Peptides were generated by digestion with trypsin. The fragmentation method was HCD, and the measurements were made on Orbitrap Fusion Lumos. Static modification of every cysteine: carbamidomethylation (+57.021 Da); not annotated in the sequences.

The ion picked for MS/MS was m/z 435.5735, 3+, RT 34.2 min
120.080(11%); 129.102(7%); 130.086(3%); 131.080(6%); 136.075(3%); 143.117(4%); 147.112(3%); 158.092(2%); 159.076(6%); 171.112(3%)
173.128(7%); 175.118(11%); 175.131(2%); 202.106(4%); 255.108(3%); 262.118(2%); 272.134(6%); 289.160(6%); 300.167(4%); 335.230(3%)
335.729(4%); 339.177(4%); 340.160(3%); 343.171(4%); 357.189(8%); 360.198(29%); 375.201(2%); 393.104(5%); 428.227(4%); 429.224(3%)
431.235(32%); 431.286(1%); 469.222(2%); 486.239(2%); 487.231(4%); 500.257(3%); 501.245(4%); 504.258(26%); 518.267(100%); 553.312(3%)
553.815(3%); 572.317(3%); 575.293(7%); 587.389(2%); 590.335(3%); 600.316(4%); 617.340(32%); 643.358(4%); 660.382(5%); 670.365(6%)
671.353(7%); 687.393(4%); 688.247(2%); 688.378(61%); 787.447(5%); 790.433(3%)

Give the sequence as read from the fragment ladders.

Precursor neutral mass is 1303.699 Da (m/z 435.5735, charge state 3+).

y series (read from the C-terminus; start 19.018, water plus a proton):
y1 175.118: +156.100 = R
y2 289.160: +114.042 = N
y3 360.198: +71.038 = A
y4 431.235: +71.037 = A
y5 518.267: +87.032 = S
Taking the last y ion from MH+ leaves 786.44 = a gap of unknown composition

b series, read from the N-terminus, starting from a proton (1.007):
b(n) 357.189: +356.182 = a gap of unknown composition
b(n) 504.258: +147.069 = F
b(n) 617.340: +113.082 = L/I
b(n) 688.378: +71.038 = A
b(n) 787.447: +99.069 = V

That gives <gap 356.182>FLAVSAANR; these steps do not settle the rest. L stands for leucine or isoleucine, which have the same mass.

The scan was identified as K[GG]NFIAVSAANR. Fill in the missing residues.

- K[GG]N: calculated 356.181, observed 356.182
Peptide mass: 1303.700 Da (calculated).

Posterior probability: 99%
Interpreted peaks:
- 120.080: imm F
- 131.080: SA-CO internal
- 143.117: AV-CO internal
- 158.092: y1-NH3
- 159.076: SA internal
- 171.112: AV internal
- 175.118: y1
- 262.118: NF internal
- 272.134: y2-NH3
- 289.160: y2
- 300.167: b4-H2O++
- 339.177: b2-H2O
- 340.160: b2-NH3
- 343.171: y3-NH3
- 357.189: b2
- 360.198: y3
- 375.201: NFI internal
- 429.224: b7-NH3++
- 431.235: y4
- 486.239: b3-H2O
- 487.231: b3-NH3
- 500.257: y5-H2O
- 501.245: y5-NH3
- 504.258: b3
- 518.267: y5
- 600.316: b4-NH3
- 617.340: b4
- 660.382: a5
- 670.365: b5-H2O
- 671.353: b5-NH3
- 688.378: b5
- 787.447: b6